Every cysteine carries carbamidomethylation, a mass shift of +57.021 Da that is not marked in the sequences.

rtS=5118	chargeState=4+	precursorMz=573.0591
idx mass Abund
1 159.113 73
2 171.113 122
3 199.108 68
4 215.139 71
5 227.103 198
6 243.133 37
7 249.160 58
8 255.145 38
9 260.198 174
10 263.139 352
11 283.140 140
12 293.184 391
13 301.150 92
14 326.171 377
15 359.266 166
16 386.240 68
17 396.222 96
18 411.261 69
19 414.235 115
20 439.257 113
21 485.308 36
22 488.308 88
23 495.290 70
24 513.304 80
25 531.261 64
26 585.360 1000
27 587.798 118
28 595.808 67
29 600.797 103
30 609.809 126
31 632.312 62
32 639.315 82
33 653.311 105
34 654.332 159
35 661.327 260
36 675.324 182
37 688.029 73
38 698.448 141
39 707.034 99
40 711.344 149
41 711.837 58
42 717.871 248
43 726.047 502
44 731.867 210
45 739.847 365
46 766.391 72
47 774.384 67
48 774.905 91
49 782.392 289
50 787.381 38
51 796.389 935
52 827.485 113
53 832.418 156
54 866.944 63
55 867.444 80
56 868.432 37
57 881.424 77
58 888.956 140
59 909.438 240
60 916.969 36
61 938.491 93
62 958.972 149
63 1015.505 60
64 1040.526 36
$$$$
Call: no confident match
Precursor neutral mass: 2288.207 Da

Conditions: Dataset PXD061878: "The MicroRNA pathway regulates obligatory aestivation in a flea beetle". The sample was taken from Psylliodes chrysocephalus. The sample: material: whole body, adult females (pool of 4). The protein sample was treated with trypsin for digestion. Acquired on Q Exactive with HCD.